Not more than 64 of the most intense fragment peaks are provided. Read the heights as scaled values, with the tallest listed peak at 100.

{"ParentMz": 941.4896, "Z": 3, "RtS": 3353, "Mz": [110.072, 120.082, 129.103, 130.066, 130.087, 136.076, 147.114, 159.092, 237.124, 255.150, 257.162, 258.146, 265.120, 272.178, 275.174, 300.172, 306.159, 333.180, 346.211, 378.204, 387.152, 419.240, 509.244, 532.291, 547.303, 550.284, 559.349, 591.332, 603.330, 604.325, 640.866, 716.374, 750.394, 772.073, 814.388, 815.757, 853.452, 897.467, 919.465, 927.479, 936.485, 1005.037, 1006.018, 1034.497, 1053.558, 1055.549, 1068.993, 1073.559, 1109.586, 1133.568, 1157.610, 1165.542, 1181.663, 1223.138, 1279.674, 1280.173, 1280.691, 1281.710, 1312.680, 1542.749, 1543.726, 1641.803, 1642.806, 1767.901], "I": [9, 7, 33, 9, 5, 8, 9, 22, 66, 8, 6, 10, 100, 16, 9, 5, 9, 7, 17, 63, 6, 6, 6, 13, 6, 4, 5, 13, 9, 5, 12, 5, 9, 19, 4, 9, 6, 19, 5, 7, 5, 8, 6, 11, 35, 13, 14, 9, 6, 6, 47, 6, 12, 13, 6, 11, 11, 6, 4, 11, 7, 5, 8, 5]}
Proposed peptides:
1) TYIMPAHLQTGVDDVKGVFFAWAQK [confident, 99%]
Mods: none
Precursor error: +7.4 ppm
Share of listed intensity explained: 81%
Backbone bonds with an ion: 18 of 24
Protein: Phenylethanolamine N-methyltransferase (PNMT, P11086)
Location: 255-279
Fragment assignments: b2+ = 265.120, a2+ = 237.124, b3+ = 378.204, y21++ = 1157.610, y9+ = 1053.558, y1-H2O+ = 129.103, W immonium = 159.092, y7+ = 897.467, y3+ = 346.211, y4+ = 532.291, y10++ = 591.332, y22++ = 1223.138, b9+ = 1055.549, y10+ = 1181.663, y11++ = 640.866, y23++ iso1 = 1280.173, b14+ = 1542.749, y2-NH3+ = 258.146, H immonium = 110.072, y6+ = 750.394, y19++ = 1073.559, y5+ = 603.330, y2+ = 275.174, y1+ = 147.114, internal PAH = 306.159, y22+++ = 815.757, y18++ = 1005.037, Y immonium = 136.076, b15+ iso1 = 1642.806, b8+ = 927.479, F immonium = 120.082, y23++ = 1279.674, y2-H2O+ = 257.162, internal PAHLQ = 547.303, internal PAHL = 419.240, b4+ = 509.244, y23+++ = 853.452, internal GVDD = 387.152, b15+ = 1641.803, y16+ = 1767.901, y1-NH3+ = 130.087, b12+ = 1312.680, b7+ = 814.388

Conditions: The biological source of the sample is Homo sapiens. Proteins were subjected to digestion with trypsin. Fragmented by HCD.